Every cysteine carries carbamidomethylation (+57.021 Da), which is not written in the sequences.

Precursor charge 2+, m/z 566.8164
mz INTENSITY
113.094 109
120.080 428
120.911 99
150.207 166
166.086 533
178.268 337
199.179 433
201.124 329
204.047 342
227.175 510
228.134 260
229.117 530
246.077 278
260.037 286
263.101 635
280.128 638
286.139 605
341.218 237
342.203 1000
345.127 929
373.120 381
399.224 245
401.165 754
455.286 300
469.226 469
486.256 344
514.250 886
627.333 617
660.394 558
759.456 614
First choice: GDLDLIILNF
Match confidence: 99%
Modified residues: none
Monoisotopic mass: 1131.6176 Da
Error: +0.6 ppm
Bonds covered: 6 of 9
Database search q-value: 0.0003
Protein match: 2,3-bisphosphoglycerate-independent phosphoglycerate mutase (gpmI, P64269)
Taxon: Staphylococcus aureus
Peaks accounted for: 120.08: F immonium; 166.09: y1+; 263.10: y2-NH3+; 280.13: y2+; 286.14: b3+; 341.22: internal ILN; 342.20: internal LDL; 401.17: b4+; 455.29: internal LDLI; 486.26: a5+; 514.25: b5+; 627.33: b6+

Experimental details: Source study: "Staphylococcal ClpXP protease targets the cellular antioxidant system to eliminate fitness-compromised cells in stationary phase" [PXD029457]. Sampled organism(s): Staphylococcus aureus. Enzyme used for proteolysis: trypsin. Which instrument? Orbitrap Fusion Lumos.